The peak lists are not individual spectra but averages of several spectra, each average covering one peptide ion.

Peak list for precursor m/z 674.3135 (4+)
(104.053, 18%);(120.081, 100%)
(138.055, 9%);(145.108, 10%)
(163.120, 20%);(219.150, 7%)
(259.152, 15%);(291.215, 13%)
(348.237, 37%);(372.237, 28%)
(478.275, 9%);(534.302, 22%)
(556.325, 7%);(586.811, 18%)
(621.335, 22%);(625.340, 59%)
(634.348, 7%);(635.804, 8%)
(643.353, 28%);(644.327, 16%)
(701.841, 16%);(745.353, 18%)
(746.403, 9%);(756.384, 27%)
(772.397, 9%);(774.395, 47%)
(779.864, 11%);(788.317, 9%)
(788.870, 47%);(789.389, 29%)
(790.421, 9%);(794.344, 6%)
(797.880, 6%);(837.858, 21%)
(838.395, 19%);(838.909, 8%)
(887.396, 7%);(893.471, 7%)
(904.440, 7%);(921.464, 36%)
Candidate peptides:
1) [iTRAQ4plex]-NLPSSMFVSSDDASRS[Phospho]PASGEGK[iTRAQ4plex] [0.70]
2) [iTRAQ4plex]-NLPSSMFVSSDDAS[Phospho]RSPASGEGK[iTRAQ4plex] [0.25]
From protein: Lariat debranching enzyme (Dbr1, Q923B1); Protein positions: 476-498; Species: Mus musculus
Fragment assignments (best match):
* 291.215 = y1
* 348.237 = y2
* 534.302 = y4
* 621.335 = y5
* 635.804 = y11^2
* 794.344 = y14^2
* 837.858 = y15^2
* 887.396 = y16^2
* 259.152 = b1
* 372.237 = b2
* 556.325 = b4
* 643.353 = b5
* 774.395 = b6
* 921.464 = b7
* 772.397 = y7-NH3
* 586.811 = y11-H3PO4^2
* 644.327 = y12-H3PO4^2
* 701.841 = y13-H3PO4^2
* 745.353 = y14-H3PO4^2
* 788.870 = y15-H3PO4^2
* 838.395 = y16-H3PO4^2
* 625.340 = b5-H2O
* 756.384 = b6-H2O
* 904.440 = b7-NH3
* 746.403 = a6
* 893.471 = a7
* 104.053 = immonium M
* 120.081 = immonium F
* 145.108 = intact tag
* 838.909 = y16-H3PO4^2 isotope

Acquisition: Species: Mus musculus. Peptides were fragmented with HCD.